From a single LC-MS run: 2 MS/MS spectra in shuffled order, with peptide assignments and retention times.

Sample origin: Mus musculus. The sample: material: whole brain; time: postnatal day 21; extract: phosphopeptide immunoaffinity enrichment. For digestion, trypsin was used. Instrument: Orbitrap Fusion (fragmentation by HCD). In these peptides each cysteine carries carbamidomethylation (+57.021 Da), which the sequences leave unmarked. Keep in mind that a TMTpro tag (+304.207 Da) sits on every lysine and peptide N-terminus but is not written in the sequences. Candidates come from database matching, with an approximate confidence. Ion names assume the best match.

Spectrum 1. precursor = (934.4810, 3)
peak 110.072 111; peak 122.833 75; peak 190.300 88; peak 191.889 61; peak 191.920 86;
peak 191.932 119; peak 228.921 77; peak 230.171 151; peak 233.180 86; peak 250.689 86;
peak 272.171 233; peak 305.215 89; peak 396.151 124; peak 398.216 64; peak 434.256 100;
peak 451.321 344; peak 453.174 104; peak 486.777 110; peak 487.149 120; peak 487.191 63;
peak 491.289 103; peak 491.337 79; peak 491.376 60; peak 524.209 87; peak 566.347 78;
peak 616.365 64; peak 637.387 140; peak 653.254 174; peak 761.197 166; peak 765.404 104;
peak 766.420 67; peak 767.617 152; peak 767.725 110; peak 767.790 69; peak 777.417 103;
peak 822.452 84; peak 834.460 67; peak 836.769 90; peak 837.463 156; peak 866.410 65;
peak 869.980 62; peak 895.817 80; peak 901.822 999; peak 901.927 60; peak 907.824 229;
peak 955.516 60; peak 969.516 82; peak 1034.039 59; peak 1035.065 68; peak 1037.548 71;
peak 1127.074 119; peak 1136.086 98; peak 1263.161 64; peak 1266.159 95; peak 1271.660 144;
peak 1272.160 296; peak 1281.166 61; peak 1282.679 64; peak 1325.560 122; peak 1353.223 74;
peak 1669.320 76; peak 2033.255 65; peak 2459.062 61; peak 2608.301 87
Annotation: y1 +K 451.321, y2 +D 566.347, y3 +A 637.387, y4 +E 766.420, y5 +A 837.463, y7 +AE 1037.548, b1 +E 434.256, b3-H3PO4 616.365, b6-H3PO4(2+) 486.777, b11-H3PO4(2+) 777.417, b15-H3PO4(2+) 969.516, b16-H3PO4(2+) 1034.039, b18-H3PO4(2+) 1127.074, p-H3PO4(3+) 901.822, whole tag 305.215
Matches:
1. ELS(ph)AERPLNEQIAEAEADK | 99%
RT (min): 96.5

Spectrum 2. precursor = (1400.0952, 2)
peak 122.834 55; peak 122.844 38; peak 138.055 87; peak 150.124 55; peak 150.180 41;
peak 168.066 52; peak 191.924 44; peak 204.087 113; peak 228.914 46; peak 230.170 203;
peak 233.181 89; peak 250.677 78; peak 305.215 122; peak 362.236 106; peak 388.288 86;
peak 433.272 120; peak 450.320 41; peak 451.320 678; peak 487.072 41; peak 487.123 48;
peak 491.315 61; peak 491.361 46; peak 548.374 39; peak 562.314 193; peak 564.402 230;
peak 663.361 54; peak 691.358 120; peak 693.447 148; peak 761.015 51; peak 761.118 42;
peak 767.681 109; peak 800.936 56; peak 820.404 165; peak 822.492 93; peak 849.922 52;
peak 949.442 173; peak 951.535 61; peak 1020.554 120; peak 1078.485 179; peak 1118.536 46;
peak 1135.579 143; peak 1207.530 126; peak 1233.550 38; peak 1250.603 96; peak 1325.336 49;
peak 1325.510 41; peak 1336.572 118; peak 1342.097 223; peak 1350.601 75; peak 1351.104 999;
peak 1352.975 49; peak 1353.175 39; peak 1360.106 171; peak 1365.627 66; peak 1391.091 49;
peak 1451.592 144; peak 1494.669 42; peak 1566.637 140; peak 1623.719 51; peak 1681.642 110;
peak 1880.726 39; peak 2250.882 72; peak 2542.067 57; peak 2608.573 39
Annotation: y1 +K 451.320, y2 +I 564.402, y3 +E 693.447, y4 +E 822.492, y5 +E 951.535, y6 +S(ph) 1118.536, y7 +D 1233.550, b1 +G 362.236, b2 +A 433.272, b3 +E 562.314, b4 +E 691.358, b5 +E 820.404, b6 +E 949.442, b7 +E 1078.485, b8 +E 1207.530, b9 +E 1336.572, b10 +D 1451.592, b11 +D 1566.637, b12 +D 1681.642, y6-H3PO4 1020.554, y7-H3PO4 1135.579, y8-H3PO4 1250.603, y9-H3PO4 1365.627, y10-H3PO4 1494.669, y11-H3PO4 1623.719, b17-H3PO4 2250.882, a4 663.361, p-H3PO4(2+) 1351.104, p-H2O(2+) 1391.091, whole tag 305.215
Matches:
1. GAEEEEEEEDDDS(ph)EEEIK | 99%
RT (min): 64.7